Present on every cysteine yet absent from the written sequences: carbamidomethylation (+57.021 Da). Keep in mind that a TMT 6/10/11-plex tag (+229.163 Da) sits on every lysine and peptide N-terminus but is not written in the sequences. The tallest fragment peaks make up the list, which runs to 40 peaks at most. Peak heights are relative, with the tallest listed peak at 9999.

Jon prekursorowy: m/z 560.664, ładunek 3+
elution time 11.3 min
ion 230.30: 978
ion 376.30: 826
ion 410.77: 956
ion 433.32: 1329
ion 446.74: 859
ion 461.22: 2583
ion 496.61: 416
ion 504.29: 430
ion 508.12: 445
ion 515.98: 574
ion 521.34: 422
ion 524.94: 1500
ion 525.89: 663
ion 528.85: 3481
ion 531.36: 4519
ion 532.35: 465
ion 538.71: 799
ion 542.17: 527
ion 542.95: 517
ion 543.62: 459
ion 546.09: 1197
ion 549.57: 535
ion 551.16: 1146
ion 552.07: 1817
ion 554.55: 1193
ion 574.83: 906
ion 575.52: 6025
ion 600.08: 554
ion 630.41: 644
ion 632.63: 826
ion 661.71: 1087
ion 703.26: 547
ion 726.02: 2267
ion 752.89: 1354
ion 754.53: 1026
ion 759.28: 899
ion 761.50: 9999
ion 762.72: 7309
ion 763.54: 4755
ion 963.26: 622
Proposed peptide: GEDVETSKK
Estimated probability: 99%
Calculated mass: 1678.9710 Da; Share of listed intensity explained: 25%; Cleavages seen: 5 of 8; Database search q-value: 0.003; Measured neutral mass: 1678.970 Da
Matched peaks:
376.30  y1
410.77  y3++
461.22  y4++
575.52  y6++
531.36  b3
630.41  b4
759.28  b5
532.35  b3 iso1

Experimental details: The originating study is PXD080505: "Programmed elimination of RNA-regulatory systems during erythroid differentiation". Species listed for the study: Homo sapiens and Mus musculus. Sorted reticulocytes lysed in urea, reduced/alkylated, chloroform-methanol precipitated, Trypsin/LysC digested, TMT labeled, pooled, basic pH reversed-phase fractionated (12 fractions), nanoLC on Accucore C18, Orbitrap Lumos/Ascend with FAIMS in SPS-MS3 mode. The sample: material: sorted blood reticulocytes; method: TMT multiplexed, SPS-MS3 with FAIMS; fraction: BPRP fraction 11. Peptides were produced with trypsin as the protease. Fragmentation: CID. Low-resolution MS/MS; allow 0.5 m/z on fragment masses.